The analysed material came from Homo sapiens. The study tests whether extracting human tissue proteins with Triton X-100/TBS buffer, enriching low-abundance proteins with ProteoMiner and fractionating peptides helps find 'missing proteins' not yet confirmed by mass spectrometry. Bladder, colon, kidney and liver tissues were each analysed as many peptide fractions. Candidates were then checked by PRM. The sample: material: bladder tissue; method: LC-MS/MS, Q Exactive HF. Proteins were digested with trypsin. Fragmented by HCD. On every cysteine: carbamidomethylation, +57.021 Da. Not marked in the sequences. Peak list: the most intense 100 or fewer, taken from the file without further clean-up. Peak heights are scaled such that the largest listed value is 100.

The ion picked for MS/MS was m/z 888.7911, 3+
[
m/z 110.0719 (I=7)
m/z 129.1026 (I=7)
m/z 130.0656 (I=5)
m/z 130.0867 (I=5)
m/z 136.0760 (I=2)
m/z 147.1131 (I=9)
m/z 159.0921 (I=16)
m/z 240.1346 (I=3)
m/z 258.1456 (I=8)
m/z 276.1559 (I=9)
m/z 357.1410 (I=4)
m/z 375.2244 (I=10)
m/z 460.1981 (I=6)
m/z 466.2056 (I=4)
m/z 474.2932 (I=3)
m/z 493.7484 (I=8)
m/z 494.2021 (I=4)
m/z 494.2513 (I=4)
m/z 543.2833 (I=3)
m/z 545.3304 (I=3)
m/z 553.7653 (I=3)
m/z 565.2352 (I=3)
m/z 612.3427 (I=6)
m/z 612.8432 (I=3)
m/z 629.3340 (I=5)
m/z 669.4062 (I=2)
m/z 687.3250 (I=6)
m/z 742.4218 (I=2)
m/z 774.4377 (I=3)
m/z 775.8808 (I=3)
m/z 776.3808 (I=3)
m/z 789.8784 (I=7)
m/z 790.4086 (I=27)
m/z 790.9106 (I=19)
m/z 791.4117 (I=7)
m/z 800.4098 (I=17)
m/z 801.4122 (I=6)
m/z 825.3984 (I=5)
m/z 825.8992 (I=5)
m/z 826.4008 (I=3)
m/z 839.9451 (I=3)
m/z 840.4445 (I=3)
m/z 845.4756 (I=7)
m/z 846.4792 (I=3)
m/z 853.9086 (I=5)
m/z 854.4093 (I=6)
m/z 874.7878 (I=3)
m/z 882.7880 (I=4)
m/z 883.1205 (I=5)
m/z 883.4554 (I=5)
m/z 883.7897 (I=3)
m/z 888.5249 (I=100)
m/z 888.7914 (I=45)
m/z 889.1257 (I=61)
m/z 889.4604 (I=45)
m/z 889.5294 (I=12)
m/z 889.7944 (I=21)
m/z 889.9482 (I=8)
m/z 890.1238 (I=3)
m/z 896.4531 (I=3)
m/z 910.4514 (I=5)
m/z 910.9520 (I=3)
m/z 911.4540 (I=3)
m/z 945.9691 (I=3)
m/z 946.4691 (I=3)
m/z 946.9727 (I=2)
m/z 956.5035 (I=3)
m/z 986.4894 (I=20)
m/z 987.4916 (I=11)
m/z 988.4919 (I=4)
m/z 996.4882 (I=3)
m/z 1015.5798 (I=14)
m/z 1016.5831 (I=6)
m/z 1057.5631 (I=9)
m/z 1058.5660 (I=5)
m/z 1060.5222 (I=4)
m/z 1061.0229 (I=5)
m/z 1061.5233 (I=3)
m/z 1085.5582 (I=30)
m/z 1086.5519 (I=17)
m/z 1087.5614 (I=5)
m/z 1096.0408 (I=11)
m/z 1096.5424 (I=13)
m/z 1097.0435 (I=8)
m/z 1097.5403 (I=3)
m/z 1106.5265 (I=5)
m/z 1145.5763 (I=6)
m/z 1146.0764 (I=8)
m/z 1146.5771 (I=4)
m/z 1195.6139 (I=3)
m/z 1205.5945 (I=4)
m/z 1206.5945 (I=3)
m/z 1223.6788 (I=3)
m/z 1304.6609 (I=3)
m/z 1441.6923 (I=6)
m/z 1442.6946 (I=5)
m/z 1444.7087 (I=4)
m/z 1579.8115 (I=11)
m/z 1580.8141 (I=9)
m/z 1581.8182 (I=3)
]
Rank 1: MRGDQVLWVPGSDHAGIATQAVVEK
Match confidence: 0.99
Chemical formula: C116H186N34O36S | Intensity explained: 76% | Protein: Valine--tRNA ligase, mitochondrial (VARS2, Q5ST30) | Position in protein: 172-196
Peak annotations:
110.0719 → imm. H
129.1026 → y1-H2O
130.0867 → y1-NH3
147.1131 → y1
159.0921 → imm. W
258.1456 → y2-H2O
276.1559 → y2
357.1410 → int. PGSD
375.2244 → y3
460.1981 → b4
474.2932 → y4
493.7484 → b8^2+
494.2021 → int. PGSDH
494.2513 → b8^2+ M+1
543.2833 → b9^2+
545.3304 → y5
565.2352 → int. PGSDHA
612.3427 → y12^2+
612.8432 → y12^2+ M+1
687.3250 → b6
774.4377 → y7
789.8784 → b14^2+
790.4086 → y16^2+
790.9106 → y16^2+ M+1
791.4117 → y16^2+ M+2
800.4098 → b7
801.4122 → b7 M+1
825.3984 → b15^2+
825.8992 → b15^2+ M+1
826.4008 → b15^2+ M+2
839.9451 → y17^2+
840.4445 → y17^2+ M+1
845.4756 → y8
846.4792 → y8 M+1
853.9086 → b16^2+
854.4093 → b16^2+ M+1
882.7880 → prec-H2O^3+
883.1205 → prec-H2O^3+ M+1
883.4554 → prec-H2O^3+ M+2
883.7897 → prec-H2O^3+ M+3
888.7914 → prec^3+
889.1257 → prec^3+ M+1
889.4604 → prec^3+ M+2
889.7944 → prec^3+ M+3
910.4514 → b17^2+
910.9520 → b17^2+ M+1
911.4540 → b17^2+ M+2
945.9691 → b18^2+
946.4691 → b18^2+ M+1
946.9727 → b18^2+ M+2
986.4894 → b8
987.4916 → b8 M+1
988.4919 → b8 M+2
996.4882 → b19^2+
1015.5798 → y10
1016.5831 → y10 M+1
1057.5631 → a9
1058.5660 → a9 M+1
1060.5222 → b20^2+
1061.0229 → b20^2+ M+1
1061.5233 → b20^2+ M+2
1085.5582 → b9
1096.0408 → b21^2+
1096.5424 → b21^2+ M+1
1097.0435 → b21^2+ M+2
1097.5403 → b21^2+ M+3
1145.5763 → b22^2+
1146.0764 → b22^2+ M+1
1146.5771 → b22^2+ M+2
1223.6788 → y12
1441.6923 → b13
1442.6946 → b13 M+1
1579.8115 → y16
1580.8141 → y16 M+1
1581.8182 → y16 M+2